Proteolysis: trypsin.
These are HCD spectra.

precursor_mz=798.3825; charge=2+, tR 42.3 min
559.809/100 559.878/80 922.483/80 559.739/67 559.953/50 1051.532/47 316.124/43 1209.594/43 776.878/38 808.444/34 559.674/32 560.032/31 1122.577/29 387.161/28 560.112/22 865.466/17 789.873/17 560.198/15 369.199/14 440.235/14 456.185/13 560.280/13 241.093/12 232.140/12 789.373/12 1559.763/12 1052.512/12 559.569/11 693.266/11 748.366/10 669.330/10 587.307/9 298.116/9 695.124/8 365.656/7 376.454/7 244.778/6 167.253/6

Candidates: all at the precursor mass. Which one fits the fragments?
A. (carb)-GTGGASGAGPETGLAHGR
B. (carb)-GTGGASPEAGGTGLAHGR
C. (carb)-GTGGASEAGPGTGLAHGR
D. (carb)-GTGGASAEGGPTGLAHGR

Best fit: D

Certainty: almost certain
What each peak is: 232.140 [y2]; 369.199 [y3]; 440.235 [y4]; 808.444 [y8]; 865.466 [y9]; 922.483 [y10]; 1051.532 [y11]; 1122.577 [y12]; 1209.594 [y13]; 669.330 [y15++]; 748.366 [y17++]; 316.124 [b4]; 387.161 [b5]; 241.093 [b3-H2O]; 298.116 [b4-H2O]; 456.185 [b6-H2O]; 789.373 [prec-H2O++]; 789.873 [prec-NH3++]